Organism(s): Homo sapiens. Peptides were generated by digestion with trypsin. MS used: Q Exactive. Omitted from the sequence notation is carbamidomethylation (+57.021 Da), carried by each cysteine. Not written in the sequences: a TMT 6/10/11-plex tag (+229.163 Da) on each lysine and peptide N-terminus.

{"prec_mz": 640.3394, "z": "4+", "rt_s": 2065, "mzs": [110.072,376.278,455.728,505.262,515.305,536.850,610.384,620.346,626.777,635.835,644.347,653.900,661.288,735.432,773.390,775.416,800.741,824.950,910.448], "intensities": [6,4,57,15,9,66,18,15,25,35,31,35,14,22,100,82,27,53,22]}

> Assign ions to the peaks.
y1 +K: 376.278
y5 2+: 536.850
y6 2+ +F: 610.384
y7 2+ +S: 653.900
y8 2+ +Y(ph): 775.416
y9 2+ +V: 824.950
b3 +VGE: 515.305
b4 +E: 644.347
b5 +E: 773.390
b6 +H: 910.448
b6 2+: 455.728
b7 2+ +V: 505.262
b8 2+ +Y(ph): 626.777
b9-H2O 2+: 661.288
precursor-H2O 4+: 635.835
immonium H: 110.072

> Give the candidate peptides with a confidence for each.
VGEEEHVY(ph)SFPNKQK
Conf.: 99%

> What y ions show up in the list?
y1, y5, y6, y7, y8 and y9.

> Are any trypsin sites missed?
1, located after K13.